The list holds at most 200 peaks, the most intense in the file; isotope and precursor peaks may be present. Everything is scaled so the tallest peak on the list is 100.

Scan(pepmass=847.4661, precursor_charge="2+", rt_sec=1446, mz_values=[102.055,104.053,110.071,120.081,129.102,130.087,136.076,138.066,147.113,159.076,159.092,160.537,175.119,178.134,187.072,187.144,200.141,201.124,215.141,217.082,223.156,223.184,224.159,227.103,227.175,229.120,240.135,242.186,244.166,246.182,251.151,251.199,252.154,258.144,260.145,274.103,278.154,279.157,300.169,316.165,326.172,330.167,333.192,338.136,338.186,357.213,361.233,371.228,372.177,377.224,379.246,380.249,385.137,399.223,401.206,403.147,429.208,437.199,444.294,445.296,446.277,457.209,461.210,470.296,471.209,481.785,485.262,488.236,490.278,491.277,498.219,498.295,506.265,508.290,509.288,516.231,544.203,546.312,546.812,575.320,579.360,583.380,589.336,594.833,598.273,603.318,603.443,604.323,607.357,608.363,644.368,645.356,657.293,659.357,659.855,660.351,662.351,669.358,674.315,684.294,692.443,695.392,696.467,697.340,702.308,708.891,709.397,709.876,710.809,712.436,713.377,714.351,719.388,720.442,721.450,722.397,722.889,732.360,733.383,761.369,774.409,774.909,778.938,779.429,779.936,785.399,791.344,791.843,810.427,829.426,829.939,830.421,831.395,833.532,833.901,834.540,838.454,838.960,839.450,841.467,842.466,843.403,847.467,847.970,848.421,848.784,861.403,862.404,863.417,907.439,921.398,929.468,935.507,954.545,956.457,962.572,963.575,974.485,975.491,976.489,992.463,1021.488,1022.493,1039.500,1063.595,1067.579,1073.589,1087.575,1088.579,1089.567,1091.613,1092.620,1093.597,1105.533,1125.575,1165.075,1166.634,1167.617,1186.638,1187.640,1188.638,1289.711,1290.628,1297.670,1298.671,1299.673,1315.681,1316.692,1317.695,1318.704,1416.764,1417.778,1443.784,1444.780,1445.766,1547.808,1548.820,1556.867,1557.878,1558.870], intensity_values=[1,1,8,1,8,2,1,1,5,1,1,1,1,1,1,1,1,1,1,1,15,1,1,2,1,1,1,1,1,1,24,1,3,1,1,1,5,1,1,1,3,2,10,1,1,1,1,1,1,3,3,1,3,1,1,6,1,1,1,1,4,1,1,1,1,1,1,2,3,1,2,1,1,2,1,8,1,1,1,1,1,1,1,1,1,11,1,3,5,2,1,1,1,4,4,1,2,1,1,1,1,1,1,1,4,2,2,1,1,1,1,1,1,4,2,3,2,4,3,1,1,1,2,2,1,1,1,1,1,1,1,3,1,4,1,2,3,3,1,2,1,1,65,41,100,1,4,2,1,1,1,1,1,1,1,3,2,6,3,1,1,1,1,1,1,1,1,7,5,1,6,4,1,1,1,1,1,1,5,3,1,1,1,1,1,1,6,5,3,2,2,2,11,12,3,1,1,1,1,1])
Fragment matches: 147.113 is y1 +K; 278.154 is y2 +M; 377.224 is y3 +V; 506.265 is y4 +E; 603.318 is y5 +P; 732.360 is y6 +E; 861.403 is y7 +E; 974.485 is y8 +L; 1087.575 is y9 +L; 1186.638 is y10 +V; 1315.681 is y11 +E; 1443.784 is y12 +K; 722.397 is y12++; 1556.867 is y13 +L; 778.938 is y13++; 251.151 is b2 +HL; 379.246 is b3 +K; 508.290 is b4 +E; 607.357 is b5 +V; 720.442 is b6 +L; 833.532 is b7 +L; 962.572 is b8 +E; 481.785 is b8++; 1091.613 is b9 +E; 546.312 is b9++; 594.833 is b10++ +P; 659.357 is b11++ +E; 1416.764 is b12 +V; 708.891 is b12++; 1547.808 is b13 +M; 774.409 is b13++; 129.102 is y1-H2O; 130.087 is y1-NH3; 260.145 is y2-H2O; 714.351 is y6-H2O; 843.403 is y7-H2O; 1297.670 is y11-H2O; 361.233 is b3-H2O; 490.278 is b4-H2O; 1073.589 is b9-H2O; 223.156 is a2; 579.360 is a5; 692.443 is a6; 838.454 is precursor-H2O++; 847.467 is precursor++; 201.124 is int EV-CO; 227.103 is int EP; 227.175 is int LL; 229.120 is int EV; 240.135 is int KE-H2O; 242.186 is int LK; 258.144 is int KE; 326.172 is int PEV; 357.213 is int KEV; 371.228 is int LKE; 372.177 is int LEE; 457.209 is int PEVM; 470.296 is int LKEV; 485.262 is int LLEE; 102.055 is E immonium; 104.053 is M immonium; 110.071 is H immonium; 224.159 is a2 M+1; 252.154 is b2 M+1; 279.157 is y2 M+1; 380.249 is b3 M+1; 491.277 is b4-H2O M+1; 546.812 is b9++ M+1; 604.323 is y5 M+1; 608.363 is b5 M+1; 659.855 is b11++ M+1; 660.351 is b11++ M+2; 709.397 is b12++ M+1; 721.450 is b6 M+1; 774.909 is b13++ M+1; 834.540 is b7 M+1; 838.960 is precursor-H2O++ M+1; 847.970 is precursor++ M+1; 862.404 is y7 M+1; 963.575 is b8 M+1; 975.491 is y8 M+1; 976.489 is y8 M+2; 1088.579 is y9 M+1; 1092.620 is b9 M+1; 1187.640 is y10 M+1; 1188.638 is y10 M+2; 1298.671 is y11-H2O M+1; 1299.673 is y11-H2O M+2; 1316.692 is y11 M+1; 1317.695 is y11 M+2; 1318.704 is y11 M+3; 1417.778 is b12 M+1; 1444.780 is y12 M+1; 1548.820 is b13 M+1; 1557.878 is y13 M+1; 1558.870 is y13 M+2
Shortlist:
1) HLKEVLLEEPEVMK | very strong, 99%
PTMs: none
Precursor mass error: +3.3 ppm
Intensity explained: 64%
Cleavages seen: 13 of 13
Source protein: Adenylosuccinate lyase (purB, Q6LYM0)
Protein positions: 401-414
Observed mass: 1692.918 Da
Order not shown by the fragments: none

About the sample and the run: Organisms in this study: Nitratidesulfovibrio vulgaris str. Hildenborough and Methanococcus maripaludis S2. Sample details: treatment: monoculture; material: whole cells; medium: CCMA medium, anaerobic, 37 °C; time: stationary phase. Enzyme: trypsin. MS/MS on Orbitrap Exploris 480, fragmentation by HCD.